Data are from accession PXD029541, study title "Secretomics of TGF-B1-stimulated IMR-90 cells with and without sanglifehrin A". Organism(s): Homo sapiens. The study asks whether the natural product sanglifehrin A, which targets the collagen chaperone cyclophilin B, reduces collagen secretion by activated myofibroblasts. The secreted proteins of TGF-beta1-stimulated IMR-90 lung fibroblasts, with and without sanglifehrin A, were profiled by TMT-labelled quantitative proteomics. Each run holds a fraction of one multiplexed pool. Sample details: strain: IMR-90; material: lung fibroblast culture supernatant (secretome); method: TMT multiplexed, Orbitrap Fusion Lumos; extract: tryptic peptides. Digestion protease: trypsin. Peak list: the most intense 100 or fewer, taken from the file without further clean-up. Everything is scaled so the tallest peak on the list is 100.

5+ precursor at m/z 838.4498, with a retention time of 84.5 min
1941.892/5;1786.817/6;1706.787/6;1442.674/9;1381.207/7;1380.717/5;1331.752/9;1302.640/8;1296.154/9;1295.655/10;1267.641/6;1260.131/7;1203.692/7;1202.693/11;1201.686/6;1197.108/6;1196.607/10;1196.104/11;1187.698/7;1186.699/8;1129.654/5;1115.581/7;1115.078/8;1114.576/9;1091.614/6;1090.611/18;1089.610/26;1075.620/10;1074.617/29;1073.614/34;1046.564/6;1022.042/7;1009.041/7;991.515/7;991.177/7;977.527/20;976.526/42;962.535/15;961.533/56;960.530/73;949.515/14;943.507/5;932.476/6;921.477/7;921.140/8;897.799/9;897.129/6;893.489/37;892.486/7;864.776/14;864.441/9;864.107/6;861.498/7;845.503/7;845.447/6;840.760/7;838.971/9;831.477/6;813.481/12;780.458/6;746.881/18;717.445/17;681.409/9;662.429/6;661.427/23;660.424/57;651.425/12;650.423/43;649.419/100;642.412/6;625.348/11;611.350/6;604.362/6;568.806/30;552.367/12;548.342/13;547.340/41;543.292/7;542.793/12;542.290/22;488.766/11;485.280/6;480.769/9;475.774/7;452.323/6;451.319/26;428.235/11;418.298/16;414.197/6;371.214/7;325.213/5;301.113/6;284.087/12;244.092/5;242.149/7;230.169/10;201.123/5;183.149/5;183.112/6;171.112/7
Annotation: no assignments
Proposed peptide: not identified